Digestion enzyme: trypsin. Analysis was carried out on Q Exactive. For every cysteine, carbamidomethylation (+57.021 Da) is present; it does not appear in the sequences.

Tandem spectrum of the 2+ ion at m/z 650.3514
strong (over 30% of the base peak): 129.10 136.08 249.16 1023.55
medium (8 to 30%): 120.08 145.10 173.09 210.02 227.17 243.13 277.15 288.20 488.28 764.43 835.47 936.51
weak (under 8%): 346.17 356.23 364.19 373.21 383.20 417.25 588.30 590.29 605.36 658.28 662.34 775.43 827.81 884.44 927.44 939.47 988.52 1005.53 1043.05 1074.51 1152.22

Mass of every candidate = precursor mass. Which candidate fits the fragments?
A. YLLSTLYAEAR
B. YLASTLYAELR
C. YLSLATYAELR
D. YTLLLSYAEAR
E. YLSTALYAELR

(E)

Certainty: near certain
Peak annotations:
mz,ion
136.08,immonium Y
145.10,int(TA-CO)
173.09,int(TA)
243.13,int(EL)
249.16,a2
277.15,b2
288.20,y2
346.17,b3-H2O
364.19,b3
373.21,int(LSTA)
417.25,y3
488.28,y4
764.43,y6
835.47,y7
936.51,y8
1005.53,y9-H2O
1023.55,y9